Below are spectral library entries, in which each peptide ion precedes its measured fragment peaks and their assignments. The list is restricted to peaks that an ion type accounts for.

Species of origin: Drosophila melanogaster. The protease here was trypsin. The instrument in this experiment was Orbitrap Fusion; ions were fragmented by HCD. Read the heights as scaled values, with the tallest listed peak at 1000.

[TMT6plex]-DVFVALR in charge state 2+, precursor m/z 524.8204
(874.522,116) [b6],
(846.528,26) [a6],
(761.438,1000) [b5],
(733.443,66) [a5],
(704.444,719) [y6],
(690.401,984) [b4],
(662.406,147) [a4],
(605.376,198) [y5],
(591.333,995) [b3],
(588.349,18) [y5-NH3],
(563.338,101) [a3],
(515.815,57) [prec-H2O²⁺],
(458.308,79) [y4],
(444.265,388) [b2],
(441.281,36) [y4-NH3],
(417.249,30) [int. VFVA],
(416.270,116) [a2],
(359.239,72) [y3],
(346.212,39) [int. VFV],
(345.196,442) [b1],
(342.213,137) [y3-NH3],
(318.180,36) [int. FVA],
(288.203,59) [y2],
(271.176,216) [y2-NH3],
(247.144,72) [int. VF],
(230.170,314) [intact tag],
(219.149,38) [int. VF-CO],
(185.128,70) [int. AL],
(175.119,983) [y1],
(171.113,17) [int. VA],
(158.092,176) [y1-NH3],
(157.133,83) [int. AL-CO],
(157.108,26) [y1-H2O],
(120.081,84) [Imm-F]
Conf.: very high

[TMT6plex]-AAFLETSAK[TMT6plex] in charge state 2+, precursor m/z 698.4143
(1095.623,228) [y8],
(1077.613,14) [y8-H2O],
(1024.587,227) [y7],
(1020.555,70) [b8],
(1002.545,56) [b8-H2O],
(992.562,19) [a8],
(949.519,127) [b7],
(931.508,74) [b7-H2O],
(921.524,27) [a7],
(877.518,297) [y6],
(862.486,171) [b6],
(859.508,22) [y6-H2O],
(844.476,25) [b6-H2O],
(834.492,40) [a6],
(764.434,343) [y5],
(761.439,425) [b5],
(746.424,69) [y5-H2O],
(733.444,73) [a5],
(689.410,89) [prec-H2O²⁺],
(635.392,420) [y4],
(632.396,304) [b4],
(617.382,20) [y4-H2O],
(604.401,74) [a4],
(534.344,261) [y3],
(519.312,570) [b3],
(516.334,14) [y3-H2O],
(491.317,162) [a3],
(447.312,214) [y2],
(376.275,415) [y1],
(372.244,538) [b2],
(344.249,157) [a2],
(332.196,12) [int. AFL],
(301.207,460) [b1],
(273.212,248) [a1],
(261.159,13) [int. FL],
(243.133,16) [int. LE],
(233.164,13) [int. FL-CO],
(230.170,1000) [intact tag],
(219.112,17) [int. AF],
(120.081,17) [Imm-F]
Conf.: very high

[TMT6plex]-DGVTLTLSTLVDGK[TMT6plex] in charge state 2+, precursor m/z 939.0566
(1444.806,149) [b12],
(1329.777,52) [b11],
(1230.711,102) [b10],
(1212.701,93) [b10-H2O],
(1162.682,59) [y9],
(1117.627,105) [b9],
(1099.618,189) [b9-H2O],
(1061.636,89) [y8],
(1016.580,144) [b8],
(998.571,89) [b8-H2O],
(948.555,172) [y7],
(929.550,141) [b7],
(911.537,116) [b7-H2O],
(861.522,84) [y6],
(816.465,332) [b6],
(798.454,121) [b6-H2O],
(788.470,40) [a6],
(760.474,73) [y5],
(715.417,275) [b5],
(697.407,37) [b5-H2O],
(687.422,103) [a5],
(647.391,117) [y4],
(602.333,311) [b4],
(584.323,62) [b4-H2O],
(574.339,44) [a4],
(548.323,254) [y3],
(501.286,323) [b3],
(473.291,212) [a3],
(433.296,661) [y2],
(402.217,165) [b2],
(376.275,442) [y1],
(345.196,205) [b1],
(230.170,1000) [intact tag],
(215.138,46) [int. TL],
(201.123,53) [int. VT]
Conf.: very high

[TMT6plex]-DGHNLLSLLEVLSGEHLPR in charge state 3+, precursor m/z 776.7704
(1450.802,83) [y13 iso1],
(1449.806,75) [y13],
(1362.767,20) [y12],
(1250.690,135) [y11 iso1],
(1249.686,135) [y11],
(1192.685,15) [b9],
(1137.606,240) [y10 iso1],
(1136.604,210) [y10],
(1119.584,15) [y10-NH3],
(1118.591,14) [y10-H2O],
(1080.604,19) [b8 iso1],
(1079.601,14) [b8],
(1062.594,14) [b8-H2O iso1],
(1061.584,13) [b8-H2O],
(1008.565,164) [y9 iso1],
(1007.561,148) [y9],
(966.519,51) [b7],
(948.506,48) [b7-H2O],
(908.494,277) [y8],
(890.483,16) [y8-H2O],
(879.487,89) [b6],
(795.409,330) [y7],
(766.403,116) [b5],
(738.408,39) [a5],
(708.377,109) [y6],
(661.869,61) [b10²⁺ iso1],
(661.367,55) [b10²⁺],
(653.319,170) [b4],
(596.847,44) [b9²⁺],
(540.806,46) [b8²⁺ iso1],
(540.304,43) [b8²⁺],
(539.277,190) [b3],
(531.299,177) [b8-H2O²⁺],
(522.315,106) [y4],
(511.281,46) [a3],
(483.762,217) [b7²⁺],
(474.758,579) [b7-H2O²⁺],
(440.247,243) [b6²⁺],
(411.161,51) [int. SGEH],
(402.217,17) [b2],
(385.255,65) [y3],
(383.705,631) [b5²⁺],
(356.218,13) [int. LLE],
(354.692,13) [y6²⁺],
(345.196,13) [b1],
(342.202,18) [int. LEV],
(327.163,1000) [b4²⁺],
(324.129,19) [int. GEH],
(314.206,39) [int. LLS],
(296.196,13) [int. LLS-H2O],
(272.171,181) [y2],
(270.142,138) [b3²⁺],
(255.145,50) [y2-NH3],
(251.149,15) [int. HL],
(243.133,63) [int. LE],
(230.170,114) [intact tag],
(229.118,14) [int. EV],
(228.134,14) [int. NL],
(227.175,13) [int. LL],
(215.138,13) [int. LE-CO],
(201.123,80) [int. LS],
(200.139,17) [int. NL-CO],
(199.180,14) [int. LL-CO],
(175.119,59) [y1]
Conf.: very high